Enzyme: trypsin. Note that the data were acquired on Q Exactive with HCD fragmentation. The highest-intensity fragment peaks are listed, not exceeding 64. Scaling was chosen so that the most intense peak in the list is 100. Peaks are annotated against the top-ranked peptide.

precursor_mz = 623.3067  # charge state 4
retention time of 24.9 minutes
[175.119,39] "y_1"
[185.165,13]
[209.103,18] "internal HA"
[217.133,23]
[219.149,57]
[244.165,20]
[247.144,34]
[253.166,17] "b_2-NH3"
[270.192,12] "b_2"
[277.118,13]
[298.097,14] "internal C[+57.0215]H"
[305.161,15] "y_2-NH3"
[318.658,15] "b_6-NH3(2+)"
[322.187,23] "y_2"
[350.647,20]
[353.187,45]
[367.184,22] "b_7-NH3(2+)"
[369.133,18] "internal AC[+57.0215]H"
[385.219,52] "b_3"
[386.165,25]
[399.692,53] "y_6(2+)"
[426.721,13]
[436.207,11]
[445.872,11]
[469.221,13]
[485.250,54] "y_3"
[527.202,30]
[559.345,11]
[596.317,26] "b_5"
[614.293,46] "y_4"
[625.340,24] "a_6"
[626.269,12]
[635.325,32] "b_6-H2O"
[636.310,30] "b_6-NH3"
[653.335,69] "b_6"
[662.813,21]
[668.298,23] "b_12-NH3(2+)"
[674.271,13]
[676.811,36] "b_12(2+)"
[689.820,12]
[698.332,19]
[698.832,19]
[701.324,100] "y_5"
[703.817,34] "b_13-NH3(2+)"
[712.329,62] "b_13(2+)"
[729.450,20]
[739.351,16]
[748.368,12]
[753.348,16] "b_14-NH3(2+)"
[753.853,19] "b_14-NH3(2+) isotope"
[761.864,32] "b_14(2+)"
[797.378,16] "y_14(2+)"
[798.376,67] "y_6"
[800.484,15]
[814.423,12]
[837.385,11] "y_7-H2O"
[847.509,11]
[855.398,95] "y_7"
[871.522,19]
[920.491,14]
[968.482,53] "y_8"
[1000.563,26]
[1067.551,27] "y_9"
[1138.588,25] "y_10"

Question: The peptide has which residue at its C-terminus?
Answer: It is arginine (R).

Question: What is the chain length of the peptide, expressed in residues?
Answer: Peptide length = 22 residues.

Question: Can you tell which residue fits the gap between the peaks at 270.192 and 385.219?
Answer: A gap of 115.027 fits aspartate (D), residue mass 115.027.

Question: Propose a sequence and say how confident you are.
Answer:
* LRDPNGPFSAC[+57.0215]HAVLGPSEYFR [99%]

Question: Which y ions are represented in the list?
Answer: y1, y2, y3, y4, y5, y6, y7, y8, y9, y10 and y14.

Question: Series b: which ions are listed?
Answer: b2, b3, b5, b6, b12, b13 and b14.

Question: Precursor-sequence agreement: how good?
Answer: Compared with the calculated m/z (623.3050), the error amounts to +2.7 ppm.

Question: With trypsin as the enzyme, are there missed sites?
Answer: It contains 1, located after R2.